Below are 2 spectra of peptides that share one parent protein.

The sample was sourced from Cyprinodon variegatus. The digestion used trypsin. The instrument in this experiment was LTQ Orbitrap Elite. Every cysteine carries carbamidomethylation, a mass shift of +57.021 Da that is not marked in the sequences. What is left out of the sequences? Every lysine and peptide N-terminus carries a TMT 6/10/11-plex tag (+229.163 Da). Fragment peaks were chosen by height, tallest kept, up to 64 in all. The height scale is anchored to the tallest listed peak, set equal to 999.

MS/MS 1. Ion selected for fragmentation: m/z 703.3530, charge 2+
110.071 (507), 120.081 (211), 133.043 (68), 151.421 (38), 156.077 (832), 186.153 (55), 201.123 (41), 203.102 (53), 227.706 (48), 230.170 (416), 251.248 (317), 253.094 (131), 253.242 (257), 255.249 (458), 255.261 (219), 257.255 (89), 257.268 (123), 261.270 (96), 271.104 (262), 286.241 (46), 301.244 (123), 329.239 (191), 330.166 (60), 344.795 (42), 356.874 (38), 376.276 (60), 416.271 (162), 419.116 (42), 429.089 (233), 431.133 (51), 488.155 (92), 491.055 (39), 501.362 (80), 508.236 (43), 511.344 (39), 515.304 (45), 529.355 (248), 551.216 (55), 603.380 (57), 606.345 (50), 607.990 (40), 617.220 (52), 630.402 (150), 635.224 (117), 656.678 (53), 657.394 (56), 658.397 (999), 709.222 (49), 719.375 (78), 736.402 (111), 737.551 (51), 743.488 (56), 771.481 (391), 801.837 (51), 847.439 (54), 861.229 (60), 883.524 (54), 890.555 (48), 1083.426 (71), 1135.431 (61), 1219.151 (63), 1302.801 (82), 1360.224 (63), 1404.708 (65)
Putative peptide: VSLELFGCDH
ID confidence: almost certain
Peak annotations: 110.071: imm(H), 120.081: imm(F), 133.043: imm(C(cam)), 156.077: y1, 201.123: int SL, 230.170: intact tag, 253.094: y2-H2O, 271.104: y2, 301.244: a1, 329.239: b1, 330.166: int SLE, 416.271: b2, 431.133: y3, 488.155: y4, 501.362: a3, 511.344: b3-H2O, 529.355: b3, 617.220: y5-H2O, 630.402: a4, 635.224: y5, 658.397: b4, 743.488: a5, 771.481: b5

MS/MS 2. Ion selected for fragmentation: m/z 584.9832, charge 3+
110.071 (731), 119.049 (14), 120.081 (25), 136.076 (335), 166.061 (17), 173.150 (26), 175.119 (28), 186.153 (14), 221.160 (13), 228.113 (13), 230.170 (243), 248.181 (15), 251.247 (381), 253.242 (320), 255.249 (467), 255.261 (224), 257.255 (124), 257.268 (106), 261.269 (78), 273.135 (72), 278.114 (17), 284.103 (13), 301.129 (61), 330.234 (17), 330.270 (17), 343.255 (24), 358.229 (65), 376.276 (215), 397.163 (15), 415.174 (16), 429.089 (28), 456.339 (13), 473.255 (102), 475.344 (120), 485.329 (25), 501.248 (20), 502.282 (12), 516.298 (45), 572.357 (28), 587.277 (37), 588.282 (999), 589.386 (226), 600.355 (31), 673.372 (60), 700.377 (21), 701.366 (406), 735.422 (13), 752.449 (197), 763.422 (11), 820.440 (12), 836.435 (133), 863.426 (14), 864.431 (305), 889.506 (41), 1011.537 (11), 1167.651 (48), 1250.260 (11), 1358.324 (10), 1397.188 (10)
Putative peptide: QDDIYHYNVK
ID confidence: almost certain
Peak annotations: 110.071: imm(H), 136.076: imm(Y), 230.170: intact tag, 273.135: int YH-CO, 278.114: int YN, 301.129: int YH, 330.234: a1, 358.229: b1, 376.276: y1, 415.174: int HYN, 473.255: b2, 475.344: y2, 501.248: b6 2+, 572.357: y3-NH3, 588.282: b3, 589.386: y3, 673.372: a4, 701.366: b4, 735.422: y4-NH3, 752.449: y4, 836.435: a5, 864.431: b5, 889.506: y5

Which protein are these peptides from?
Hemopexin a (A0A3Q2DKT4).

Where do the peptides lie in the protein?
QDDIYHYNVK (147-156), VSLELFGCDH (408-417).

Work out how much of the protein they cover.
covered=20; length=417 residues; coverage=5%